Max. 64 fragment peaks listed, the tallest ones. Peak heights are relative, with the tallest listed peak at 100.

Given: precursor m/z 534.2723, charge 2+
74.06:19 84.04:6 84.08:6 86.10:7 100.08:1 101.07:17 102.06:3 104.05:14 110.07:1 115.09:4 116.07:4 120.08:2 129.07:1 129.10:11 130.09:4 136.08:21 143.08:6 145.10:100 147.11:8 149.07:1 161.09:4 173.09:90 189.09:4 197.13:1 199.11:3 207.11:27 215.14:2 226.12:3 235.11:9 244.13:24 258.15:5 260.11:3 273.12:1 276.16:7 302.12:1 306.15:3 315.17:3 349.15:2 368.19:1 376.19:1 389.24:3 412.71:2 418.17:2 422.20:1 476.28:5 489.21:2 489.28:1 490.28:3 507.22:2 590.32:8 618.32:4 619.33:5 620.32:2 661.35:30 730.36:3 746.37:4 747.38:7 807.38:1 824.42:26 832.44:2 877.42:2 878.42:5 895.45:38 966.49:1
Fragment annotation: 145.10 a2 | 173.09 b2 | 895.45 y8 | 661.35 y6 | 207.11 int AY-CO | 824.42 y7 | 244.13 b3 | 136.08 Imm-Y | 74.06 a1 | 129.10 y1-H2O | 235.11 int AY | 590.32 y5 | 147.11 y1 | 86.10 Imm-L/I | 276.16 y2 | 84.08 Imm-K-NH3 | 84.04 Imm-E-H2O | 143.08 int AA | 258.15 y2-H2O | 878.42 y8-NH3 | 476.28 y4 | 115.09 int AA-CO | 130.09 y1-NH3 | 226.12 b3-H2O | 102.06 Imm-E | 389.24 y3 | 306.15 int AAY | 315.17 int NSI | 349.15 int YAN | 412.71 y7(2+) | 966.49 y9 | 273.12 int ANS
Match: TAAYANSIEK
Match confidence: confident
Calculated mass: 1066.5295 Da
Intensity explained: 82%
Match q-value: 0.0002
Protein match: Glutamate dehydrogenase (gdh-1, Q23621)
Location: 514-523
Protein's organism: Caenorhabditis elegans
Observed mass: 1066.530 Da
Order not shown by the fragments: none
Probably co-isolated: STMQELNSR (2+, m/z 533.25): 189.09 b2 | 376.19 y3 | 489.28 y4 | 618.32 y5 | 877.42 y7

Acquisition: Species sampled: Caenorhabditis elegans. Sample conditions: material: whole animals, neuronal proteins labelled by TurboID; genotype: pkc-1(nj3) loss of function; pan-neuronal TurboID; time: young adult; extract: streptavidin-enriched proteins, total peptides. Cleaved with trypsin. The fragmentation method was HCD, and the measurements were made on Q Exactive HF.